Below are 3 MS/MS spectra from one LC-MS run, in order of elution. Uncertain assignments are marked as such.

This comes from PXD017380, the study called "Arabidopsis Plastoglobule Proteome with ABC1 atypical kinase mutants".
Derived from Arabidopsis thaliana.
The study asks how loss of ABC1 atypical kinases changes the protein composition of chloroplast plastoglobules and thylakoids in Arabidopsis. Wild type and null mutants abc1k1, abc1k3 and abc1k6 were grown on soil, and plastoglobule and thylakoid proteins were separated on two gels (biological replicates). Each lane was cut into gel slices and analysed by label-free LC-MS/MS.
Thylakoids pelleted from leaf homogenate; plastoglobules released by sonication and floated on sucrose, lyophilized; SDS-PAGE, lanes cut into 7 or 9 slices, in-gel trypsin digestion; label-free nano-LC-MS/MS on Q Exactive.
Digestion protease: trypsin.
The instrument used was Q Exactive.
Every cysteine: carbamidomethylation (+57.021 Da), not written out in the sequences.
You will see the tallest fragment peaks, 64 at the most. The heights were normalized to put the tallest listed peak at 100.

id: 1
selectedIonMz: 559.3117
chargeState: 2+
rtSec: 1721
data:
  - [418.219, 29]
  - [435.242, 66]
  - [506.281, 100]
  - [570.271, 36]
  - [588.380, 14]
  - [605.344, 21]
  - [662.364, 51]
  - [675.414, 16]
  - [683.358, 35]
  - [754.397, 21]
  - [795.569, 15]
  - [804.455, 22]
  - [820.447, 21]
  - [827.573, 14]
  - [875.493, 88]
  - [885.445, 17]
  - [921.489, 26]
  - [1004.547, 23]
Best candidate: LEAESLAVSAK
Estimated confidence: 90%
Calculated monoisotopic mass: 1116.6027 Da | Mass error: +5.5 ppm | Explained intensity: 23% | Bonds covered: 4 of 10 | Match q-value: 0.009 | Residues the ladder does not order: L1-E2, L6-K11
Fragment ions: 875.493 is y9+, 804.455 is y8+, 675.414 is y7+, 588.380 is y6+

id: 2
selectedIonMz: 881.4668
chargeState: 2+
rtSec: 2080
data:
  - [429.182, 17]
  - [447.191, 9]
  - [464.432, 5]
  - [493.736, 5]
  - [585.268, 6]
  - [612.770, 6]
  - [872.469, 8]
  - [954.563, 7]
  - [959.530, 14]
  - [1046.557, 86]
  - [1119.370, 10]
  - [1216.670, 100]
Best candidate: EGLM(ox)VGISSGANTVAAIR
Estimated confidence: 60%
Fragment ions: 1216.670 is y13+, 1046.557 is y11+, 429.182 is b4-H2O+, 959.530 is y10+, 447.191 is b4+, 872.469 is parent-H2O++, 585.268 is b6-H2O+

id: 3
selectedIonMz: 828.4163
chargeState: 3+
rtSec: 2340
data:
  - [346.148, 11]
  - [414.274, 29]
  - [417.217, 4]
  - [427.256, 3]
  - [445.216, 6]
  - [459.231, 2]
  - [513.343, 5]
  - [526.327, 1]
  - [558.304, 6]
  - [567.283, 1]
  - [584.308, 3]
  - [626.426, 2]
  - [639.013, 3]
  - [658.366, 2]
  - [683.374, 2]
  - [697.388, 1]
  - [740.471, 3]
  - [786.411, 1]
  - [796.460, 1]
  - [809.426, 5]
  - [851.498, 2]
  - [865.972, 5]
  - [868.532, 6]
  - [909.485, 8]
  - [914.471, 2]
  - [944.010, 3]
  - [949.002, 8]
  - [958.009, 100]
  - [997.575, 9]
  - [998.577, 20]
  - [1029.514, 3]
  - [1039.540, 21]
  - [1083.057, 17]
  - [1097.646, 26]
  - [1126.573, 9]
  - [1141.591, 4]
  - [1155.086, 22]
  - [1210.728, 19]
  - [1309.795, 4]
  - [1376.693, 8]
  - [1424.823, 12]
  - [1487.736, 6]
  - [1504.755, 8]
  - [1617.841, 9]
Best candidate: no confident match